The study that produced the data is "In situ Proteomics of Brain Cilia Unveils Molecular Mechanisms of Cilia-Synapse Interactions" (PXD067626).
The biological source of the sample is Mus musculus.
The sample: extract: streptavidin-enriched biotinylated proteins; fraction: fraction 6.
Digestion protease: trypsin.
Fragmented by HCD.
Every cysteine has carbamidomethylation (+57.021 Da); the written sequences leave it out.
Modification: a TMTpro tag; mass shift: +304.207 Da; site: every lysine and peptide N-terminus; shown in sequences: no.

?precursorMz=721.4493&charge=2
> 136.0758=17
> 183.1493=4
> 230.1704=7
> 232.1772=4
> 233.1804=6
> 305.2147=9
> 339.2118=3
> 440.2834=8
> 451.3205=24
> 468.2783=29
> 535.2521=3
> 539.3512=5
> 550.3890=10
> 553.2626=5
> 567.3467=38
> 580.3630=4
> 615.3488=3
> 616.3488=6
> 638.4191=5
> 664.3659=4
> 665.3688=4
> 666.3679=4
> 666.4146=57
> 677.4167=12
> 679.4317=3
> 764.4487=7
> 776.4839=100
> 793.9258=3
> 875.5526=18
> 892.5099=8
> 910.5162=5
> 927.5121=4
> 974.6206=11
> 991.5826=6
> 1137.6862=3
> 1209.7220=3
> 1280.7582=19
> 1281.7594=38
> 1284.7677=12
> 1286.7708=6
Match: YVVPEVK, probability 99%
Precursor error: +0.2 ppm
Matched intensity: 67%
Observed mass: 1440.884 Da
Stretches of unproven order: none
Peak labels: Imm-Y 136.0758; tag ion 305.2147; a1+ 440.2834; y1+ 451.3205; b1+ 468.2783; a2+ 539.3512; y2+ 550.3890; b2+ 567.3467; a3+ 638.4191; b3+ 666.4146; y3+ 679.4317; y4+ 776.4839; y5+ 875.5526; b5+ 892.5099; y6+ 974.6206; b6+ 991.5826